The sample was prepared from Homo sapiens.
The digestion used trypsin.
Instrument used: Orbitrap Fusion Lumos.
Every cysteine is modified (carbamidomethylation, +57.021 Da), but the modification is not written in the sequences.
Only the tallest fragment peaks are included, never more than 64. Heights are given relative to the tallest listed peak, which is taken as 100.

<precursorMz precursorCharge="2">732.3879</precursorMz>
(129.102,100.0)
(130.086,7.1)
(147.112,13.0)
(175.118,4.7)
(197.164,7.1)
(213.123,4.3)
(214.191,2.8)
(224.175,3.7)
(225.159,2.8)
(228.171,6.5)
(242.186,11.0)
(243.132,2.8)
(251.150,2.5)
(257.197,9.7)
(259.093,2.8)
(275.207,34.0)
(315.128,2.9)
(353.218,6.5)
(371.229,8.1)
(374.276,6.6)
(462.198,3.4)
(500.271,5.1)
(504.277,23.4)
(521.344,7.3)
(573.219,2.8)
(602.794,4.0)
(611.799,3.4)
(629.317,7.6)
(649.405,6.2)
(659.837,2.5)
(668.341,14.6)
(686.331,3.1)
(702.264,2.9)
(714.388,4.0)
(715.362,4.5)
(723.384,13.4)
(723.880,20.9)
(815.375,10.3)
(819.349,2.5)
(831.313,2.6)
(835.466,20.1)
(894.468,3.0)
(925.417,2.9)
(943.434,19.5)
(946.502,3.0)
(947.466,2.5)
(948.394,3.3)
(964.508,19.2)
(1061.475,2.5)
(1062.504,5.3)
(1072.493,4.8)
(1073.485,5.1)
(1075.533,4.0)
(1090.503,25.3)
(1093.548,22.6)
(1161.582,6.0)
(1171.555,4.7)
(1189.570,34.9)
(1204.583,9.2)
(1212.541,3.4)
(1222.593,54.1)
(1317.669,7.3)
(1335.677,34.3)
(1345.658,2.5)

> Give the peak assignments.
{"y1-H2O": 129.102, "y1-NH3": 130.086, "y1": 147.112, "a2": 214.191, "b2-H2O": 224.175, "b2-NH3": 225.159, "internal-VK": 228.171, "b2": 242.186, "internal-LE": 243.132, "y2-H2O": 257.197, "internal-EE": 259.093, "y2": 275.207, "internal-GEQ": 315.128, "b3-H2O": 353.218, "b3": 371.229, "y3": 374.276, "internal-GEQF": 462.198, "b4": 500.271, "y4": 521.344, "y10-H2O^2+": 602.794, "y10^2+": 611.799, "b5": 629.317, "y5": 649.405, "y11^2+": 668.341, "b6": 686.331, "prec-H2O^2+": 723.384, "prec-NH3^2+": 723.880, "b7": 815.375, "y7": 835.466, "b8-H2O": 925.417, "b8": 943.434, "y8-H2O": 946.502, "y8": 964.508, "a9": 1062.504, "b9-H2O": 1072.493, "b9-NH3": 1073.485, "y9-H2O": 1075.533, "b9": 1090.503, "y9": 1093.548, "a10": 1161.582, "b10-H2O": 1171.555, "b10": 1189.570, "y10-H2O": 1204.583, "y10": 1222.593, "b11": 1317.669, "y11": 1335.677}

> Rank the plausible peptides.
{"KLEEEGEQFVKK": "99%"}

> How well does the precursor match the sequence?
Since the calculated m/z is 732.3907, the error works out to -3.8 ppm.